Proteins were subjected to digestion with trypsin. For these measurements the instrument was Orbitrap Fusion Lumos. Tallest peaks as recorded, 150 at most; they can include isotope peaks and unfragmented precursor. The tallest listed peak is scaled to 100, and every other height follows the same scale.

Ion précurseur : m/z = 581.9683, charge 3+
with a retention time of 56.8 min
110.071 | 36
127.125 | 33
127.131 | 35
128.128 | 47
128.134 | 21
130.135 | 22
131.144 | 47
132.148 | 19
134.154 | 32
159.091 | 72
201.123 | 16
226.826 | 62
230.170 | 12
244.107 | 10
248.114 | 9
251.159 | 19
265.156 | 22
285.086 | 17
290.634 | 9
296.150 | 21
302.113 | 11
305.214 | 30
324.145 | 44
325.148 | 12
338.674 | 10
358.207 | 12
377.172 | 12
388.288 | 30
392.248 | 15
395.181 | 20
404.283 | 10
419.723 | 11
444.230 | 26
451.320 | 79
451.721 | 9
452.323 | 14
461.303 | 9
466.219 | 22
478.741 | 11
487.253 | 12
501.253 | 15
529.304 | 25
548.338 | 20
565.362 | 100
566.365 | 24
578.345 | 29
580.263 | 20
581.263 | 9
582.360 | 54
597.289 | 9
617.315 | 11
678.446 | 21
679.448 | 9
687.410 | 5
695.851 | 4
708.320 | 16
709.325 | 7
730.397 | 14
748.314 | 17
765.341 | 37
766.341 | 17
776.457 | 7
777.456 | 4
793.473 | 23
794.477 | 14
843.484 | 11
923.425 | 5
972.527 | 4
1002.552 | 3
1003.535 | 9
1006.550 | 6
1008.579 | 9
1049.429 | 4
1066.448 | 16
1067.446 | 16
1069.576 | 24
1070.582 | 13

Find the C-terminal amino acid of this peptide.
Residue: lysine (K).

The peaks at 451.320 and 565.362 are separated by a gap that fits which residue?
Observed 114.042, residue mass 114.043, matched to asparagine (N).

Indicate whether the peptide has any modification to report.
Yes. On the peptide: a TMTpro tag on K12.

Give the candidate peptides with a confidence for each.
HWAANQGWDLNK(+304.21)
Estimated probability: 0.99

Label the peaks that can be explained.
451.320 -> y(1), 565.362 -> y(2), 678.446 -> y(3), 793.473 -> y(4), 324.145 -> b(2), 395.181 -> b(3), 466.219 -> b(4), 580.263 -> b(5), 290.634 -> b(5)²⁺, 708.320 -> b(6), 765.341 -> b(7), 1066.448 -> b(9), 548.338 -> y(2)-NH3, 377.172 -> b(3)-H2O, 748.314 -> b(7)-NH3, 1049.429 -> b(9)-NH3, 296.150 -> a(2), 244.107 -> internal GW, 302.113 -> internal WD, 110.071 -> Imm-H, 159.091 -> Imm-W, 305.214 -> tag ion, 127.125 -> reporter ion, 127.131 -> reporter ion, 128.128 -> reporter ion, 128.134 -> reporter ion, 130.135 -> reporter ion, 131.144 -> reporter ion, 132.148 -> reporter ion, 134.154 -> reporter ion, 325.148 -> b(2) 13C, 452.323 -> y(1) 13C, 566.365 -> y(2) 13C, 581.263 -> b(5) 13C, 679.448 -> y(3) 13C, 709.325 -> b(6) 13C, 766.341 -> b(7) 13C, 794.477 -> y(4) 13C, 1067.446 -> b(9) 13C

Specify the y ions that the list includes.
y1, y2, y3 and y4.

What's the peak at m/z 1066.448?
m/z 1066.448 represents b(9), namely the first 9 residues (HWAANQGWD), charge 1+.